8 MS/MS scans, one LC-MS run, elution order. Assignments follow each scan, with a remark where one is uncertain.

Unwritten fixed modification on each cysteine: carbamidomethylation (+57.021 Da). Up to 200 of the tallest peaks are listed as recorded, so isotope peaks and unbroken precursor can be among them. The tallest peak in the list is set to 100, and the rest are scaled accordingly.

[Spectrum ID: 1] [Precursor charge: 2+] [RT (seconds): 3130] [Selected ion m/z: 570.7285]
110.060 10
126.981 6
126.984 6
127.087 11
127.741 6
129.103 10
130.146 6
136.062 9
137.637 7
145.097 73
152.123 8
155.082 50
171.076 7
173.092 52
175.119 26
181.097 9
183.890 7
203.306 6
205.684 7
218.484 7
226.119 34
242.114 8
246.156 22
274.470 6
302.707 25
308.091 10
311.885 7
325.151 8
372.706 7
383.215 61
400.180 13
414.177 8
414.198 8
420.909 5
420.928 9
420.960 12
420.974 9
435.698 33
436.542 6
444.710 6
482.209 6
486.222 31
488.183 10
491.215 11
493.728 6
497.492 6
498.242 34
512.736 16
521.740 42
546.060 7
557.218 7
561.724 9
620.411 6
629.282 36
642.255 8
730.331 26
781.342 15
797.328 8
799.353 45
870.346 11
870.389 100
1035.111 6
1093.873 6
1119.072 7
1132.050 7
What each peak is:
m/z 145.097: a2
m/z 155.082: b2-H2O
m/z 173.092: b2
m/z 175.119: y1
m/z 226.119: b3-H2O
m/z 246.156: y2
m/z 383.215: y3
m/z 400.180: y7-H3PO4^2
m/z 414.198: b5-H3PO4
m/z 435.698: y8-H3PO4^2
m/z 486.222: y9-H3PO4^2
m/z 498.242: y4
m/z 521.740: p-H3PO4^2
m/z 561.724: p-H2O^2
m/z 629.282: y5
m/z 730.331: y6
m/z 797.328: b8-H3PO4
m/z 799.353: y7-H3PO4
m/z 870.389: y8-H3PO4
Proposed peptide: ATAS[Phospho]TMDHAR (confident)

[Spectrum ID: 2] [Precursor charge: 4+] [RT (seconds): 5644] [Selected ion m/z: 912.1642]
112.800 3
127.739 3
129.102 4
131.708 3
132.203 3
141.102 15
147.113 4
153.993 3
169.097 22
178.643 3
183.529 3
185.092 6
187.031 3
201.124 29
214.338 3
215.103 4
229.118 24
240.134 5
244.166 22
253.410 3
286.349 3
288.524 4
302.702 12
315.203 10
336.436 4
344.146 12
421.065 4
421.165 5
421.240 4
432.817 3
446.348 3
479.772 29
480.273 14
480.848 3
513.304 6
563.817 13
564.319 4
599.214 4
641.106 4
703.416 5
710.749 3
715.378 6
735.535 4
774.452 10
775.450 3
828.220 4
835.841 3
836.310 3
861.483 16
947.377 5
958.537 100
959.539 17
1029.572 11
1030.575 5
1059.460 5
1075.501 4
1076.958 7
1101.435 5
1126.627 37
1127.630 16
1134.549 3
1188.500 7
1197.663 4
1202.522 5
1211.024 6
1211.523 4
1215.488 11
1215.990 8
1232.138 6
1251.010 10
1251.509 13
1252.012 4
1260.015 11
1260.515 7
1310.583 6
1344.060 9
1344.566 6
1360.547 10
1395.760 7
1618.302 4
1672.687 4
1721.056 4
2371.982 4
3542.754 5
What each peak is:
m/z 129.102: y1-H2O
m/z 141.102: internal AP-CO
m/z 147.113: y1
m/z 169.097: internal AP
m/z 185.092: internal PS
m/z 201.124: a2
m/z 229.118: b2
m/z 240.134: internal APA
m/z 244.166: y2
m/z 315.203: y3
m/z 344.146: b3
m/z 479.772: y9^2
m/z 480.273: y9^2 13C
m/z 563.817: y11^2
m/z 564.319: y11^2 13C
m/z 703.416: y6
m/z 774.452: y7
m/z 775.450: y7 13C
m/z 861.483: y8
m/z 958.537: y9
m/z 959.539: y9 13C
m/z 1029.572: y10
m/z 1030.575: y10 13C
m/z 1059.460: b9
m/z 1126.627: y11
m/z 1127.630: y11 13C
m/z 1134.549: y22-NH3^2
m/z 1188.500: b10
m/z 1197.663: y12
m/z 1211.024: b23-H3PO4^2
m/z 1211.523: b23-H3PO4^2 13C
m/z 1215.488: b22-H2O^2
m/z 1215.990: b22-H2O^2 13C
m/z 1251.010: b23-H2O^2
m/z 1251.509: b23-H2O^2 13C
m/z 1252.012: b23-H2O^2 13C2
m/z 1260.015: b23^2
m/z 1260.515: b23^2 13C
m/z 1344.060: b25^2
m/z 1344.566: b25^2 13C
m/z 1360.547: b12
m/z 1395.760: y14
Proposed peptide: VEDATEREEEGDEGGQTHLS[Phospho]PTAPAPSAQLFAPK picked at isotope +1 (leaning); else VEDATEREEEGDEGGQT[Phospho]HLSPTAPAPSAQLFAPK picked at isotope +1 (doubtful)

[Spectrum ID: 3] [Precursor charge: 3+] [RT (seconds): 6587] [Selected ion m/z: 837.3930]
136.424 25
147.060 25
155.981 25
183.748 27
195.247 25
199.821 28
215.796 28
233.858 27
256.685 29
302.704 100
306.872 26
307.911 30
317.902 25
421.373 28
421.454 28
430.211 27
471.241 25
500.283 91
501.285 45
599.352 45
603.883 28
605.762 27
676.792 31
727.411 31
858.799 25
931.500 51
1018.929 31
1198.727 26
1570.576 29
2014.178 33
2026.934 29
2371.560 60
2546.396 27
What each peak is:
m/z 430.211: internal PGAGF
m/z 500.283: y4
m/z 501.285: y4 13C
m/z 599.352: y5
m/z 727.411: y6
m/z 931.500: y8
Proposed peptide: VITTHTSGWDSS[Phospho]PGAGFQVPEVR picked at isotope +2 (doubtful); else VITTHTSGWDS[Phospho]SPGAGFQVPEVR picked at isotope +2 (doubtful); else VITTHTS[Phospho]GWDSSPGAGFQVPEVR picked at isotope +2 (doubtful)

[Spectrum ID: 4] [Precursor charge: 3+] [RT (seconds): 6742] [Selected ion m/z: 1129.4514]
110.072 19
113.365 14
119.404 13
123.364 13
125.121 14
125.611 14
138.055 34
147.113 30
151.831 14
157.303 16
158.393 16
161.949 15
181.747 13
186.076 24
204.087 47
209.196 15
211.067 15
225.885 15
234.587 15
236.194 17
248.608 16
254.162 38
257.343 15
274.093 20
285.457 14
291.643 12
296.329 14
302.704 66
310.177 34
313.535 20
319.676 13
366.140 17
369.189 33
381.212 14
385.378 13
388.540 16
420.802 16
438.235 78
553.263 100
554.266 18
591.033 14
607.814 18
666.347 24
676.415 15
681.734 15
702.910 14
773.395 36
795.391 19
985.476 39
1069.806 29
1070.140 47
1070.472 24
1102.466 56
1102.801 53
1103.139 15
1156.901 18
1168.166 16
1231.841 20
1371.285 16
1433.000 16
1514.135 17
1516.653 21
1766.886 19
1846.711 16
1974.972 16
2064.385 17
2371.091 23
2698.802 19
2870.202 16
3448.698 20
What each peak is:
m/z 110.072: Imm-H
m/z 147.113: y1
m/z 254.162: b2
m/z 310.177: y2
m/z 369.189: b3
m/z 381.212: y3
m/z 438.235: y4
m/z 553.263: y5
m/z 554.266: y5 13C
m/z 666.347: y6
m/z 773.395: b6
m/z 795.391: y7
m/z 985.476: b8
m/z 1516.653: b13
Proposed peptide: RPDIQYPDATDEDIT[Phospho]S[Phospho]HMESEELN[Deamidated]GAYK picked at isotope +1 (fairly confident)

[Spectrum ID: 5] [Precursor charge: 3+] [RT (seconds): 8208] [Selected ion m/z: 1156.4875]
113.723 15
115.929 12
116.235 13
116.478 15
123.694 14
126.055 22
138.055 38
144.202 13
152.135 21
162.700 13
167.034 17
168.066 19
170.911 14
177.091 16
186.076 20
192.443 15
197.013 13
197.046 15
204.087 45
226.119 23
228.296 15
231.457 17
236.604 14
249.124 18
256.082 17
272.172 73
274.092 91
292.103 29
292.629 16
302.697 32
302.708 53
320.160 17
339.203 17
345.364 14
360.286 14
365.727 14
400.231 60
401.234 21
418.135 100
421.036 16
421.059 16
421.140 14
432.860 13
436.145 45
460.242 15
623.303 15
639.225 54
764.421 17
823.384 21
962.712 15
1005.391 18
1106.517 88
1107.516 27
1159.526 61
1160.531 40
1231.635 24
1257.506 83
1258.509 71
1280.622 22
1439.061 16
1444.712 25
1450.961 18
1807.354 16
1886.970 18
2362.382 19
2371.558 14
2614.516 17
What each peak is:
m/z 460.242: y4
m/z 623.303: y5
m/z 823.384: y7
m/z 1106.517: y9
m/z 1107.516: y9 13C
m/z 1444.712: y12
Proposed peptide: S[Phospho]EGFELYNNSTQN[Deamidated]GSPESPQLPWAEYSEPK picked at isotope +1 (tentative); else S[Phospho]EGFELYN[Deamidated]NSTQNGSPESPQLPWAEYSEPK picked at isotope +1 (doubtful); else S[Phospho]EGFELYNN[Deamidated]STQNGSPESPQLPWAEYSEPK picked at isotope +1 (doubtful)

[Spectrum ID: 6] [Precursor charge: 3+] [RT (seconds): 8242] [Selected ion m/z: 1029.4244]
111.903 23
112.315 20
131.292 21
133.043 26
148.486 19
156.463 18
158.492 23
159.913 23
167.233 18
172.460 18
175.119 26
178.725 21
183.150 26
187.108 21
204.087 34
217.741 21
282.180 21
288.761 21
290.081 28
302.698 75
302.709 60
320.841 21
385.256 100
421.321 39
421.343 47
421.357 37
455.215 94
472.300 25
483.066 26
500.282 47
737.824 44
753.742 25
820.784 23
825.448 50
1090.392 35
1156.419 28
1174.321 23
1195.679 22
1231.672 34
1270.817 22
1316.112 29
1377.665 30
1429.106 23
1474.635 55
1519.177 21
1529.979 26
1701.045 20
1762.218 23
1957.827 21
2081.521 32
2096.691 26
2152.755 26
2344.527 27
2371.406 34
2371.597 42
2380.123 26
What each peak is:
m/z 133.043: Imm-C(cam)
m/z 175.119: y1
m/z 385.256: y3
m/z 500.282: y4
m/z 737.824: y12^2
m/z 825.448: y7
m/z 1156.419: b9
m/z 1474.635: y12
Proposed peptide: GMCEQSYWNPLEDPPCQS[Phospho]PLDDPLR picked at isotope +2 (fairly confident)

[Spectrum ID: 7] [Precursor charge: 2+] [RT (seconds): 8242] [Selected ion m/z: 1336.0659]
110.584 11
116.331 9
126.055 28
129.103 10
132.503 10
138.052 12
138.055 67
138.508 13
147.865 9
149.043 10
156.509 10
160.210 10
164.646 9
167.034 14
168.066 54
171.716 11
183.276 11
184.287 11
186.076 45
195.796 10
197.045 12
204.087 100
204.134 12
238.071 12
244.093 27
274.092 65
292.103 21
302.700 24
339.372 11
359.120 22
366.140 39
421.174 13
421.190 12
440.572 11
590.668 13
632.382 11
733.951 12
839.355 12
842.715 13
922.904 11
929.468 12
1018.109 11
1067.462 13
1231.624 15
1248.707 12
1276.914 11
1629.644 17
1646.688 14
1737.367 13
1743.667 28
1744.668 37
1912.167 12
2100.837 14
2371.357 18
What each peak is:
m/z 129.103: y1-H2O
m/z 204.134: y2
m/z 244.093: b2
m/z 359.120: b3
m/z 839.355: y7
m/z 1067.462: y9
m/z 1743.667: y15
m/z 1744.668: y15 13C
Proposed peptide: NEDLTELLN[Deamidated]GMDEELDS[Phospho]PEELGK (leaning)

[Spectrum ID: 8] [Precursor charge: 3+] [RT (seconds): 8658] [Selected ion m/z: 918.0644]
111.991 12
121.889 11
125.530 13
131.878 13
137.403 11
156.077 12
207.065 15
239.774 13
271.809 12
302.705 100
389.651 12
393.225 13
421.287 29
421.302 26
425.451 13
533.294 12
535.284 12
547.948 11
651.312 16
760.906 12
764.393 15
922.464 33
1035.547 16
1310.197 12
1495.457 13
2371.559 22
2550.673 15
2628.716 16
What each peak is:
m/z 393.225: y3
m/z 651.312: y5
m/z 764.393: y6
m/z 922.464: y8
m/z 1035.547: y9
Proposed peptide: LS[Phospho]LESEGAGEGAAAS[Phospho]PELSALEEAFR picked at isotope +1 (doubtful); else LSLES[Phospho]EGAGEGAAAS[Phospho]PELSALEEAFR picked at isotope +1 (doubtful)

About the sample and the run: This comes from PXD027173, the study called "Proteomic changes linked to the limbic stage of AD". Taxon: Homo sapiens. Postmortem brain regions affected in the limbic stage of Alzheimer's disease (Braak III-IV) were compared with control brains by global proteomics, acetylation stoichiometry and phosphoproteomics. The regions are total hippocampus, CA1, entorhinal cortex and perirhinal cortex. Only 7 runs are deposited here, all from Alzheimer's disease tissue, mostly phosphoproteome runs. The protein sample was treated with trypsin for digestion. The mass spectrometer used was Q Exactive HF, with HCD as the fragmentation method.